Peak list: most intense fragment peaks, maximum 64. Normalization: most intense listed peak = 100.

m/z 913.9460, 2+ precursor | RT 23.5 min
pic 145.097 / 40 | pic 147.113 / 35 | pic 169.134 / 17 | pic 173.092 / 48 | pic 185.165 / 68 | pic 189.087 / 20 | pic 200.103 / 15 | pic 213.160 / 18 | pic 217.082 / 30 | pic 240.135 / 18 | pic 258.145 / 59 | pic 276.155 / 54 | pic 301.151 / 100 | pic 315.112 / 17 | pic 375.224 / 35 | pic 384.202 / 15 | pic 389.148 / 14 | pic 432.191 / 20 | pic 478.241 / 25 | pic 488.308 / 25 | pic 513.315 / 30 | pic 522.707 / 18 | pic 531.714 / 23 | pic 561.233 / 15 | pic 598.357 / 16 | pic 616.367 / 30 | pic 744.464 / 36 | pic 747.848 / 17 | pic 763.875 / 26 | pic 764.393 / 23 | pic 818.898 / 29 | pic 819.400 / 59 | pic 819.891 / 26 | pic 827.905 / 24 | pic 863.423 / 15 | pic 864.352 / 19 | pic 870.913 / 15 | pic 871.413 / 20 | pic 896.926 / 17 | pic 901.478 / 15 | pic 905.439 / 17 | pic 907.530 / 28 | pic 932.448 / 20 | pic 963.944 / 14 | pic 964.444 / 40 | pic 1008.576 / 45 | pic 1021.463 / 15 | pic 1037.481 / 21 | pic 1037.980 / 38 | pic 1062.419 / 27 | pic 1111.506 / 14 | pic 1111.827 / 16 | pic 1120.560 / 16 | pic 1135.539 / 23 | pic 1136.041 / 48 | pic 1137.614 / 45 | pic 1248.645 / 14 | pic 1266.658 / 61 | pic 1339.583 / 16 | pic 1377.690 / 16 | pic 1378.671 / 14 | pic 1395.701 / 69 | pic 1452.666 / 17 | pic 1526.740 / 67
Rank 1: TAQMEEETYKQLVEK, probability 99%
Modified residues: none | Formula: C78H127N19O29S | Theoretical neutral mass: 1825.8768 Da | Error: +0.4 ppm | Explained intensity: 61% | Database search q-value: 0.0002
Identified fragments:
pic 145.097 / 40 a2 | pic 147.113 / 35 y1 | pic 169.134 / 17 unknown | pic 173.092 / 48 b2 | pic 185.165 / 68 internal LV-CO | pic 189.087 / 20 unknown | pic 200.103 / 15 internal AQ | pic 213.160 / 18 internal LV | pic 217.082 / 30 unknown | pic 240.135 / 18 unknown | pic 258.145 / 59 y2-H2O | pic 276.155 / 54 y2 | pic 301.151 / 100 b3 | pic 315.112 / 17 unknown | pic 375.224 / 35 y3 | pic 384.202 / 15 unknown | pic 389.148 / 14 internal QME | pic 432.191 / 20 b4 | pic 478.241 / 25 unknown | pic 488.308 / 25 y4 | pic 513.315 / 30 unknown | pic 522.707 / 18 unknown | pic 531.714 / 23 unknown | pic 561.233 / 15 b5 | pic 598.357 / 16 y5-H2O | pic 616.367 / 30 y5 | pic 744.464 / 36 y6 | pic 747.848 / 17 unknown | pic 763.875 / 26 y12++ | pic 764.393 / 23 unknown | pic 818.898 / 29 y13-H2O++ | pic 819.400 / 59 unknown | pic 819.891 / 26 unknown | pic 827.905 / 24 y13++ | pic 863.423 / 15 y14++ | pic 864.352 / 19 unknown | pic 870.913 / 15 unknown | pic 871.413 / 20 unknown | pic 896.926 / 17 unknown | pic 901.478 / 15 unknown | pic 905.439 / 17 precursor-NH3++ | pic 907.530 / 28 y7 | pic 932.448 / 20 unknown | pic 963.944 / 14 unknown | pic 964.444 / 40 unknown | pic 1008.576 / 45 y8 | pic 1021.463 / 15 unknown | pic 1037.481 / 21 unknown | pic 1037.980 / 38 unknown | pic 1062.419 / 27 unknown | pic 1111.506 / 14 unknown | pic 1111.827 / 16 unknown | pic 1120.560 / 16 unknown | pic 1135.539 / 23 unknown | pic 1136.041 / 48 unknown | pic 1137.614 / 45 y9 | pic 1248.645 / 14 y10-H2O | pic 1266.658 / 61 y10 | pic 1339.583 / 16 b11 | pic 1377.690 / 16 y11-H2O | pic 1378.671 / 14 y11-NH3 | pic 1395.701 / 69 y11 | pic 1452.666 / 17 b12 | pic 1526.740 / 67 y12

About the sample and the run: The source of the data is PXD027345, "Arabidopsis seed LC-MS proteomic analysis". The specimen is from Arabidopsis thaliana. Sample conditions: strain: Columbia-0; material: germinating seeds; genotype: wild type; extract: total protein, chloroform/methanol precipitation, tryptic digest. Enzyme used for proteolysis: trypsin. MS/MS on Q Exactive HF, fragmentation by HCD.